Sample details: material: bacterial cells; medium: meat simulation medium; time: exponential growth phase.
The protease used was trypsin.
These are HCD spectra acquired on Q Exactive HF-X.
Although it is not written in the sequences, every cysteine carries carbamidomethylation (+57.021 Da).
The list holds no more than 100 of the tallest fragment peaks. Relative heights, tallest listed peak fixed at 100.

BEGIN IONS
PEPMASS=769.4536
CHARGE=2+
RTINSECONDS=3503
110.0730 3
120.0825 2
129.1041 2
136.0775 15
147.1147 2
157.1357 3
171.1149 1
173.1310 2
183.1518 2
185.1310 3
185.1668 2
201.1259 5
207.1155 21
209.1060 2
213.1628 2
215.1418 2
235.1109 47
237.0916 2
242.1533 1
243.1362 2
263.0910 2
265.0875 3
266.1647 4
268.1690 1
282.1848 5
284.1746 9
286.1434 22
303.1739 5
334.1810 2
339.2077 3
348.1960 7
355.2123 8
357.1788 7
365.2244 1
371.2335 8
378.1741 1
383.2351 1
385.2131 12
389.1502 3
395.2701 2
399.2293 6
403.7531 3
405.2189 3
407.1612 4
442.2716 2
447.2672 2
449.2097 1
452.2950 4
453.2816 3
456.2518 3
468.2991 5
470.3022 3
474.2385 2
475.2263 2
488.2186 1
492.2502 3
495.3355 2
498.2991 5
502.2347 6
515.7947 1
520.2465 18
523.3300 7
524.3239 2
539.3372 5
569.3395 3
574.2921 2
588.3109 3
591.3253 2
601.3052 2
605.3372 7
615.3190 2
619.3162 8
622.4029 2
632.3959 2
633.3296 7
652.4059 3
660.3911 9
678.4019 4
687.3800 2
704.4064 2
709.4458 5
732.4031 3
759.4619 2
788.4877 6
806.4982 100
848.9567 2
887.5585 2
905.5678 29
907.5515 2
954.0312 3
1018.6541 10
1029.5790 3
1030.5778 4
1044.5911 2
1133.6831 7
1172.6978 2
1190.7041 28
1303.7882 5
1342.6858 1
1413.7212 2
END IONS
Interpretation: YAIGDIVPGLALAHK
Reliability: 99%
Chemical formula: C72H116N18O19
Calculated monoisotopic mass: 1536.8664 Da
Error: +17.0 ppm
Cleavages seen: 12 of 14
Measured neutral mass: 1536.893 Da
Termini: one end was not made by the enzyme
Identified fragments:
147.1147: y1 +K
284.1746: y2 +H
355.2123: y3 +A
468.2991: y4 +L
539.3372: y5 +A
709.4458: y7 +GL
806.4982: y8 +P
403.7531: y8^2
905.5678: y9 +V
1018.6541: y10 +I
1133.6831: y11 +D
1190.7041: y12 +G
1303.7882: y13 +I
235.1109: b2 +YA
348.1960: b3 +I
405.2189: b4 +G
520.2465: b5 +D
633.3296: b6 +I
732.4031: b7 +V
129.1041: y1-H2O
266.1647: y2-H2O
1172.6978: y12-H2O
502.2347: b5-H2O
615.3190: b6-H2O
207.1155: a2
492.2502: a5
605.3372: a6
704.4064: a7
157.1357: internal AI-CO
171.1149: internal IG
185.1310: internal AI
185.1668: internal IV-CO
209.1060: internal AH
213.1628: internal IV
242.1533: internal AIG
268.1690: internal PGL
286.1434: internal IGD
339.2077: internal PGLA
357.1788: internal AIGD
385.2131: internal GDIV
399.2293: internal IGDI
452.2950: internal PGLAL
523.3300: internal PGLALA
110.0730: imm(H)
136.0775: imm(Y)